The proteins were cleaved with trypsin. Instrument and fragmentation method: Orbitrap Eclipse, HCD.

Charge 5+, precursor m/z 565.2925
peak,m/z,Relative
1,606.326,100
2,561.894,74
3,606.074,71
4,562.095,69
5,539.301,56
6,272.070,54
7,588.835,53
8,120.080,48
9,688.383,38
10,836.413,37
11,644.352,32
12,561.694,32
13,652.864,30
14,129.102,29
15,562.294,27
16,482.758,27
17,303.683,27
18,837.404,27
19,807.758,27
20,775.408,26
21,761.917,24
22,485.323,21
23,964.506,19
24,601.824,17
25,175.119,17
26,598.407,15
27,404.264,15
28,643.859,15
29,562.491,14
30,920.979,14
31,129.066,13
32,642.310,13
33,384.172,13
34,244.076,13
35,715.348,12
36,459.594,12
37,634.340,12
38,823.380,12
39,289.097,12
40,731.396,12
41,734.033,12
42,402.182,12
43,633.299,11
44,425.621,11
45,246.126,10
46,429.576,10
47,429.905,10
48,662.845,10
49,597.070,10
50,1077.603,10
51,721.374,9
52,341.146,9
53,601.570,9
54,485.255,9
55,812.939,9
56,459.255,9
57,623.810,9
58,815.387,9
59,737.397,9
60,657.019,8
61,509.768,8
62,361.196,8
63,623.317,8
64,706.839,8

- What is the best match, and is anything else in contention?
  1. QC[Carbamidomethyl]LPDQLKDTTFAQVLKDDTTTKR (prob. 99%)

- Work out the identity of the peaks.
  - 175.119: y1 +R
- 404.264: y3 +TK
- 303.683: y5++ +TT
- 361.196: y6++ +D
- 836.413: y7 +D
- 964.506: y8 +K
- 482.758: y8++
- 1077.603: y9 +L
- 539.301: y9++
- 588.835: y10++ +V
- 652.864: y11++ +Q
- 688.383: y12++ +A
- 459.255: y12+++
- 761.917: y13++ +F
- 775.408: y20+++
- 807.758: y21+++ +P
- 289.097: b2 +QC[Carbamidomethyl]
- 402.182: b3 +L
- 643.859: y11-H2O++
- 644.352: y11-NH3++
- 272.070: b2-NH3
- 384.172: b3-H2O
- 837.404: b7-H2O
- 642.310: b11-NH3++
- 715.348: b12-H2O++
- 815.387: b14-NH3++
- 920.979: b16-H2O++
- 561.694: prec-H2O^5
- 561.894: prec-NH3^5
- 341.146: internal PDQ
- 120.080: immonium F
- 459.594: y12+++ iso1
- 562.095: prec-NH3^5 iso1
- 562.294: prec-NH3^5 iso2
- 562.491: prec-NH3^5 iso3